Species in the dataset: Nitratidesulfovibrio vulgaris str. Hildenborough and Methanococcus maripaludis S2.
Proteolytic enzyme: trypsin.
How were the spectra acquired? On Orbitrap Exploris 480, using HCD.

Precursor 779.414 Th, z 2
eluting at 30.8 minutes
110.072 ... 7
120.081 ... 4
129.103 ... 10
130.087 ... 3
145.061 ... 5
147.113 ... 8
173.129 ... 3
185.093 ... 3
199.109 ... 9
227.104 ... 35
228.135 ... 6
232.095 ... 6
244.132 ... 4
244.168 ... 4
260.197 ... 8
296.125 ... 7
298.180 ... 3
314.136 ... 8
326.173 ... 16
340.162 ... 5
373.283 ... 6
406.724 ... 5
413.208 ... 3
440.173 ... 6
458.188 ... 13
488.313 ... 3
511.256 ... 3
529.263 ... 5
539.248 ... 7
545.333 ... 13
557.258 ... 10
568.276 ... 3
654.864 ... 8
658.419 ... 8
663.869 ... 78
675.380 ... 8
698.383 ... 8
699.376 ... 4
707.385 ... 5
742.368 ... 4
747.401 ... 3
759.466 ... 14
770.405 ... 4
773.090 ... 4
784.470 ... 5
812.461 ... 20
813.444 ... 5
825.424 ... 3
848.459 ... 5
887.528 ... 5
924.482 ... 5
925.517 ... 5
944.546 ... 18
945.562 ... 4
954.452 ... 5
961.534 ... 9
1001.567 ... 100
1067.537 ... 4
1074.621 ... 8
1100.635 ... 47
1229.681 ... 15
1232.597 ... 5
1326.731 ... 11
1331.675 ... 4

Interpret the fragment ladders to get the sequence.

Precursor m/z 779.414 at 2+ works out to 1556.813 Da neutral mass.

y series read C-terminus first; origin at water plus a proton (19.018):
y1 147.113: +128.095 = K
y2 260.197: +113.084 = L/I
y3 373.283: +113.086 = L/I
y4 488.313: +115.030 = D
y5 545.333: +57.020 = G
y6 658.419: +113.086 = L/I
y7 759.466: +101.047 = T
y8 887.528: +128.062 = Q
y9 944.546: +57.018 = G
y10 1001.567: +57.021 = G
y11 1100.635: +99.068 = V
y12 1229.681: +129.046 = E
y13 1326.731: +97.050 = P
The gap from the last y ion to the whole peptide (MH+) is 231.09, which corresponds to a gap (could be C + K, in either order)

Starting from a proton (1.007), the b series reads from the N-terminus:
b2 145.061: +144.054 = a gap (could be G + S, in either order)
b3 232.095: +87.034 = S
b5 458.188: +226.093 = a gap (could be E + P, in either order)
b6 557.258: +99.070 = V

These singly charged ions give only part of the sequence: [144.054]SPEVGGQTLGDLLK. Any L could be I.

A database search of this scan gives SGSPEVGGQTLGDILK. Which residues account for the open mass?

The gap of 144.054 is SG, calculated 144.053.
Total: 1556.805 Da calculated, 1556.813 Da from the precursor.

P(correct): 0.99
Annotated peaks:
129.103  y1-H2O
130.087  y1-NH3
145.061  b2
147.113  y1
185.093  internal SP
199.109  internal PE-CO
227.104  internal PE
232.095  b3
260.197  y2
296.125  internal SPE-H2O
314.136  internal SPE
326.173  internal PEV
373.283  y3
440.173  b5-H2O
458.188  b5
488.313  y4
529.263  a6
539.248  b6-H2O
545.333  y5
557.258  b6
568.276  internal PEVGGQ
654.864  y13-H2O++
658.419  y6
663.869  y13++
698.383  y14-H2O++
707.385  y14++
759.466  y7
770.405  parent-H2O++
887.528  y8
944.546  y9
1001.567  y10
1100.635  y11
1229.681  y12
1326.731  y13
Probable second peptide in the scan: GRDLVTGIPQNIIITSEEVRK, charge 3, m/z 780.11; its peaks: y6 747.401, b8 812.461, y8 961.534, y9 1074.621